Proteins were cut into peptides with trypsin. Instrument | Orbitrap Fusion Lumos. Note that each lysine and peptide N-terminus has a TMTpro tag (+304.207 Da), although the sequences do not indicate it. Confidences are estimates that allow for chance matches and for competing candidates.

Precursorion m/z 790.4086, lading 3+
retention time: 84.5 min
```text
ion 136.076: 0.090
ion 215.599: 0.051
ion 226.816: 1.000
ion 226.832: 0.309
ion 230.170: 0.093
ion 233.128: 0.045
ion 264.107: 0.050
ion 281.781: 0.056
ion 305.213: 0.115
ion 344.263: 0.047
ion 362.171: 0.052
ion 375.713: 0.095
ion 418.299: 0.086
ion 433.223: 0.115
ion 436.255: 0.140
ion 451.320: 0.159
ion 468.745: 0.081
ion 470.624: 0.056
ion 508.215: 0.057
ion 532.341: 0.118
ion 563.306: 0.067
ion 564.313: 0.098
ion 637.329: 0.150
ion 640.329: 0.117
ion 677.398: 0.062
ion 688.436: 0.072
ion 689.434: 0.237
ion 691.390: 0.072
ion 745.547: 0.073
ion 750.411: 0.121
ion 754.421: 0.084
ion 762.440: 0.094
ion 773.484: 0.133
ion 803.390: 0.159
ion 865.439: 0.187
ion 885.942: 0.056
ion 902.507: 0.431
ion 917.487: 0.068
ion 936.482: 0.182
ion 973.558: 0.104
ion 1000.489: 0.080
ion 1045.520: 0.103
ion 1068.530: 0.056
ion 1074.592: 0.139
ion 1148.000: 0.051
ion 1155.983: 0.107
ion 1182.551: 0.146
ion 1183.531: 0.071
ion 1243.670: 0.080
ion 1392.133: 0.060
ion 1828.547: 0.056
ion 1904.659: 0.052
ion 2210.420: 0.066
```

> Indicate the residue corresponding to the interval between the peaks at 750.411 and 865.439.
The peaks are 115.028 apart, matching aspartate (D) with residue mass 115.027.

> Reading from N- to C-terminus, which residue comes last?
Arginine [R].

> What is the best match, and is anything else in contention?
MSNLDAMDITAPYTPGVLR
Certainty: very high
Also possible: -

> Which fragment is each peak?
136.076 (Imm-Y) | 305.213 (tag ion) | 362.171 (int PYT) | 436.255 (b1) | 637.329 (b3) | 750.411 (b4) | 865.439 (b5) | 902.507 (y8) | 936.482 (b6) | 1074.592 (y10) | 1182.551 (b8)

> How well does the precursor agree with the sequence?
The deviation from the calculated m/z of 790.4103 is -2.2 ppm.

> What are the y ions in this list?
y8 and y10.

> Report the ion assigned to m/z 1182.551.
The ion b8 accounts for m/z 1182.551: the first 8 residues (MSNLDAMD), charge 1+.